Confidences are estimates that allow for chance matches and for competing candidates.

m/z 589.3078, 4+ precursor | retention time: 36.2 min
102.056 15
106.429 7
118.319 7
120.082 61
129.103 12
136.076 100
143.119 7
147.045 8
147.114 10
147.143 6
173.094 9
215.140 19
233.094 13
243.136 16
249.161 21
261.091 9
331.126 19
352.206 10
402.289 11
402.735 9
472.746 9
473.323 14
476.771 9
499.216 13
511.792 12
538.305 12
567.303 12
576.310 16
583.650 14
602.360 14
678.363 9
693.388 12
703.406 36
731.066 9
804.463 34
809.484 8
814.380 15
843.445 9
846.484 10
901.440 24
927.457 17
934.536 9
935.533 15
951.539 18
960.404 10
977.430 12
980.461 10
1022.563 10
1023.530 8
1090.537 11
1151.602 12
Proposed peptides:
#1 YNEIREGDIIEAFTTEAVKR (prob. 0.99)
Chemical formula: C103H164N28O35
Precursor mass error: +4.5 ppm
Intensity explained: 59%
Cleavages seen: 11 of 19
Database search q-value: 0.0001
Observed mass: 2353.202 Da
Order taken from the database: N2-D8, V18-R20
Explained peaks: {"immonium Y": 136.076, "immonium F": 120.082, "y6": 703.406, "y7": 804.463, "int EI-CO": 215.140, "y8": 951.539, "int EI": 243.136, "y10++": 576.310, "immonium E": 102.056, "y4": 473.323, "y5": 602.360, "b8": 977.430, "y10-H2O++": 567.303, "y9++": 511.792, "y10": 1151.602, "b9": 1090.537, "y3": 402.289, "b8-NH3": 960.404, "y9": 1022.563, "y6++": 352.206, "y19+++": 731.066, "b2-NH3": 261.091, "y7++": 402.735}

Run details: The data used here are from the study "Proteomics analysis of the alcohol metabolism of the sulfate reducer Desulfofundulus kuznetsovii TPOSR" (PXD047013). The sample comes from Desulfofundulus sp. TPOSR. The proteins underwent trypsin digestion. Run on Orbitrap Exploris 480, fragmented with HCD.